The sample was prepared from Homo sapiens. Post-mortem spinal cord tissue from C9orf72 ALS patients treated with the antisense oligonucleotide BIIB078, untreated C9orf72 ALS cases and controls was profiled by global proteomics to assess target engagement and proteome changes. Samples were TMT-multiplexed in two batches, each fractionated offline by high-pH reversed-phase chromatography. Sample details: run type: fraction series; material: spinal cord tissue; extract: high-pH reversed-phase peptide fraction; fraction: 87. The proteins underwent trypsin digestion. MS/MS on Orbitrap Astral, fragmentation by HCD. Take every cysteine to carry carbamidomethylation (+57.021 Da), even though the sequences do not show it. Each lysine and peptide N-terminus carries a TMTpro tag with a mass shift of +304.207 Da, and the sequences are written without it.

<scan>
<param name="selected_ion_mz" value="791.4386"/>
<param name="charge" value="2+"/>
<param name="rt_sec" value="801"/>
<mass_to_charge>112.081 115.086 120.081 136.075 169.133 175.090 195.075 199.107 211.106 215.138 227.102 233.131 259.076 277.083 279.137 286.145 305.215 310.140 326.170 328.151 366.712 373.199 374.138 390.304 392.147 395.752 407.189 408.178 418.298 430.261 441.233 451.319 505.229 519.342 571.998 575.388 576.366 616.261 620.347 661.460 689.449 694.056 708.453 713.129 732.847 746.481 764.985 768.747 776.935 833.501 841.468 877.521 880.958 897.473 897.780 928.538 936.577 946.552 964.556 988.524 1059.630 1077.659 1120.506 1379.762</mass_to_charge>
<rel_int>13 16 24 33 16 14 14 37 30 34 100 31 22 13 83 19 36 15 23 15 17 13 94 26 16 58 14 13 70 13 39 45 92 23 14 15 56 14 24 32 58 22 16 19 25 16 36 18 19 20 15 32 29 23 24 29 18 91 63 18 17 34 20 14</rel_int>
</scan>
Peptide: LTGLTSSIPEM[Oxidation]I 99%
Formula: C63[13C]7H121N13[15N]2O23S
Monoisotopic mass: 1580.8656 Da
Precursor error: -1.9 ppm
Share of listed intensity explained: 44%
Protein's organism: Homo sapiens
Observed mass: 1580.863 Da
Peptide ends: one end was not made by the enzyme
Residues the ladder does not order: T5-S6, M11-I12
Marked peaks: 374.138 -> int(PEM[Oxidation]), 505.229 -> y4, 946.552 -> b7-H2O, 279.137 -> y2, 418.298 -> b1, 964.556 -> b7, 689.449 -> b4, 576.366 -> b3, 441.233 -> y4-CH4SO, 305.215 -> whole tag, 1077.659 -> b8, 215.138 -> y2-CH4SO, 877.521 -> b6, 390.304 -> a1, 519.342 -> b2, 1059.630 -> b8-H2O, 408.178 -> y3